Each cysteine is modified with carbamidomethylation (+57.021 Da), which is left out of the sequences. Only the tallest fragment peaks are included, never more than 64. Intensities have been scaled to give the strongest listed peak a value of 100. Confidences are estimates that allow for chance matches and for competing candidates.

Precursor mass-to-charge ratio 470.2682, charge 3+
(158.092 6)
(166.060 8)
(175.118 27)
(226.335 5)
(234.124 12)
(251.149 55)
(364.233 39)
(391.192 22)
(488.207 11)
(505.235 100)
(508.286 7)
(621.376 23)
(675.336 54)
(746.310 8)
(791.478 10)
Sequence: IHLLSGLGINSER - 0.99
Modified residues: none; Elemental formula: C61H105N19O19; Theoretical neutral mass: 1407.7834 Da; Explained intensity: 90%; Bonds covered: 8 of 12; Order taken from the database: I1-H2, L4-G6, S11-E12
Explained peaks:
* 158.092 = y1-NH3
* 175.118 = y1
* 251.149 = b2
* 364.233 = b3
* 391.192 = y3
* 488.207 = y4-NH3
* 505.235 = y4
* 621.376 = b6
* 675.336 = y6
* 791.478 = b8

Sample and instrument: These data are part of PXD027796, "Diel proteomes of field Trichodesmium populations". Sample conditions: organism: Trichodesmium; material: colonies of mixed morphology; setting: open ocean surface, subtropical Atlantic; extract: SDS protein extract, tryptic digest. The digesting enzyme was trypsin. Acquisition was done on Q Exactive HF.